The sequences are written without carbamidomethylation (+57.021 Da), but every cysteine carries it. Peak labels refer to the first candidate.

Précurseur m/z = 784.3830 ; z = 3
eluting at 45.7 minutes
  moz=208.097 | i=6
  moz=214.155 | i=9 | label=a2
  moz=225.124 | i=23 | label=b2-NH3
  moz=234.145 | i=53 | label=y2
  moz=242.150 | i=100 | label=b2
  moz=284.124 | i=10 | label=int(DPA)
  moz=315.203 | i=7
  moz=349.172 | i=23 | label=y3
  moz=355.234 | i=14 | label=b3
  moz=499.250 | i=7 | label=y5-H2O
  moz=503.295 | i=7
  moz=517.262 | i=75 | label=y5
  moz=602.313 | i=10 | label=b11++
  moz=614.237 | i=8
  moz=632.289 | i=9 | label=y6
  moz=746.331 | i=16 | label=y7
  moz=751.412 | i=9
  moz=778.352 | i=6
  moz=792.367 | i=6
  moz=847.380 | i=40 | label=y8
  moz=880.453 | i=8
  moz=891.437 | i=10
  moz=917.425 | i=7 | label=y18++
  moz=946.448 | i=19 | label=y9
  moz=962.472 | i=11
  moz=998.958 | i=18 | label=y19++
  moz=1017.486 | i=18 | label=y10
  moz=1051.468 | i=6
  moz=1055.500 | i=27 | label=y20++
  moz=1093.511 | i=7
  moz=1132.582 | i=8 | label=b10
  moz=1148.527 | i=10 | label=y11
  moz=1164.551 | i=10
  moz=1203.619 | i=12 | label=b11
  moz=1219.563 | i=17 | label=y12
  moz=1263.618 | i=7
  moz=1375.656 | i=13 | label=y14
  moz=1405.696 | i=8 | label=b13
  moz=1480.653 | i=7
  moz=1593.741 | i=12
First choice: IQIYSFSHGVAMAVTNDPAN[Deamidated]SK
Confidence in the match: 0.99
Calculated mass: 2350.1263 Da
Bond coverage: 14 of 21
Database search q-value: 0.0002
Organism: Cupriavidus necator
Precursor neutral mass: 2350.127 Da
Order not shown by the fragments: I1-Q2, S5-H8, G9-V10, P18-A19, S21-K22

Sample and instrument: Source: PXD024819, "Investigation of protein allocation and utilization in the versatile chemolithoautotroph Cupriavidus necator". The sample derives from Cupriavidus necator H16. Recorded for this sample: strain: H16 (DSM 428); genome: GCA_000009285.2; material: whole cells; setting: chemostat steady state; medium: minimal medium, ammonium limitation (fructose carbon source); dilution rate: 0.25 per hour. Enzyme used for proteolysis: trypsin. How were the spectra acquired? On Q Exactive HF, using HCD.